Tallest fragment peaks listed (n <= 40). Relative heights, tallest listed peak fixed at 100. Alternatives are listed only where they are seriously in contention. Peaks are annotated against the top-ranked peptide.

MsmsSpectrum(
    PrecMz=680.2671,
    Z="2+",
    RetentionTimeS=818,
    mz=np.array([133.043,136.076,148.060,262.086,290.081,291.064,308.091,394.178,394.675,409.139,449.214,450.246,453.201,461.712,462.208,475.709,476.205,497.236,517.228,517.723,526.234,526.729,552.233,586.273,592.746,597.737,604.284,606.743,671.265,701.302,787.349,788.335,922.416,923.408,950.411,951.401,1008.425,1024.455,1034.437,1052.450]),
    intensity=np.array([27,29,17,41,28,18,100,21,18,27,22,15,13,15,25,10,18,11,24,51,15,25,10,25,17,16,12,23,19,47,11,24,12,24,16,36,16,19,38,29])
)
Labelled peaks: 133.043: imm C(cam), 136.076: imm Y, 148.060: y1, 262.086: int TC[Carbamidomethyl], 290.081: y2-H2O, 308.091: y2, 394.675: b6 2+, 409.139: y3, 449.214: b3, 476.205: b7 2+, 517.723: b8-H2O 2+, 526.729: b8 2+, 586.273: b4, 597.737: b9-H2O 2+, 606.743: b9 2+, 671.265: precursor-H2O 2+, 701.302: b5, 788.335: b6, 923.408: a7, 951.401: b7, 1024.455: a8, 1034.437: b8-H2O, 1052.450: b8
Proposed peptides: {"YERHN[Deamidated]SYTC[Carbamidomethyl]E": "secure, 98%"}
Formula: C56H78N16O22S; Theoretical neutral mass: 1358.5197 Da; Precursor error: -0.1 ppm; Cleavages seen: 7 of 9; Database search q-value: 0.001

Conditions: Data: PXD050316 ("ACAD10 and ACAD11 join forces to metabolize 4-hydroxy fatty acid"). The material is from Homo sapiens. Recorded for this sample: material: cell lysate affinity pull-down; extract: anti-HA pull-down. Protease: Glu-C. MS2 spectra: HCD, acquired on Orbitrap Fusion Lumos.